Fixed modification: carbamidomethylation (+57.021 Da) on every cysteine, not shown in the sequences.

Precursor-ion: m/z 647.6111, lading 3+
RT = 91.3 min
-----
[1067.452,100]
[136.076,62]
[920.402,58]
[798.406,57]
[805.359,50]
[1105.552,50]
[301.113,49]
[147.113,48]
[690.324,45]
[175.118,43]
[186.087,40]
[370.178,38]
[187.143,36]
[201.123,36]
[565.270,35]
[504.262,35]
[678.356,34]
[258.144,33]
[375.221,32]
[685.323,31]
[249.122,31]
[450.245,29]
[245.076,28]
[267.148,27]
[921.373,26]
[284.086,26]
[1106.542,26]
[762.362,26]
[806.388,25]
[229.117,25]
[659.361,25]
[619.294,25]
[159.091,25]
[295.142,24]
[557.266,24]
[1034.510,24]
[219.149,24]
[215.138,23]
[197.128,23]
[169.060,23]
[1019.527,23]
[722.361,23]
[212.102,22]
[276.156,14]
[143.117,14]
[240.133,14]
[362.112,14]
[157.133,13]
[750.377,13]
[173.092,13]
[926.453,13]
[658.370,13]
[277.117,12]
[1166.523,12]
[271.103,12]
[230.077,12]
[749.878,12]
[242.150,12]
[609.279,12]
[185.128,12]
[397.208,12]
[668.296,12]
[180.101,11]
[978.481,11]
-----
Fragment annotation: [(147.113, "y1"), (276.156, "y2"), (375.221, "y3"), (504.262, "y4"), (619.294, "y5"), (690.324, "y6"), (805.359, "y7"), (920.402, "y8"), (1067.452, "y9"), (1166.523, "y10"), (186.087, "b2"), (301.113, "b3"), (258.144, "y2-H2O"), (169.060, "b2-NH3"), (284.086, "b3-NH3"), (362.112, "int SNC")]
Suggested sequence: GQDISNCVFDDADEVEK (confidence 99%)
Mods: only the fixed ones
Monoisotopic mass: 1939.8106 Da
Precursor mass error: +0.5 ppm
Intensity explained: 35%
Cleavages seen: 12 of 16
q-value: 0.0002
Source protein: CLIC2 (MEDL_67841, A0A8S3VMX2)
Measured neutral mass: 1939.811 Da
Residues whose order the peaks leave open: G1-Q2, I4-C7

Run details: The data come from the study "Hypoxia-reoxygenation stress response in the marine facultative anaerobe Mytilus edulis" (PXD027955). The sample derives from Mytilus edulis. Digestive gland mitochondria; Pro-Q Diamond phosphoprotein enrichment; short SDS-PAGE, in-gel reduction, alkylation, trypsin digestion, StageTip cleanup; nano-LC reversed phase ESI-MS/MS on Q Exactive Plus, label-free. Experimental condition: material: digestive gland mitochondria; extract: phosphoprotein enrichment; treatment: normoxic control. Digestion enzyme: trypsin.